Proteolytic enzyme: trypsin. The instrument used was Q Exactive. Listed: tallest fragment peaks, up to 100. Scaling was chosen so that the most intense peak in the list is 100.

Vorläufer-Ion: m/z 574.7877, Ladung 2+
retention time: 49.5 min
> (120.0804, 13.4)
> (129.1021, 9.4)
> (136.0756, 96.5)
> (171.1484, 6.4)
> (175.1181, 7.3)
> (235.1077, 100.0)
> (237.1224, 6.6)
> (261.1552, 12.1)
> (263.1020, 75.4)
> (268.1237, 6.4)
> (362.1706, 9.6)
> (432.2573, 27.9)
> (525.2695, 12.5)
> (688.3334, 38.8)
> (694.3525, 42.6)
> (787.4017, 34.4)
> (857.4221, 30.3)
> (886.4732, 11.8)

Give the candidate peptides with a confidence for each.
DFVVYTYNK 0.99

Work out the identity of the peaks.
235.1077 a2 | 136.0756 Imm-Y | 263.1020 b2 | 688.3334 y5 | 787.4017 y6 | 120.0804 Imm-F | 525.2695 y4 | 261.1552 y2 | 886.4732 y7 | 362.1706 b3 | 129.1021 y1-H2O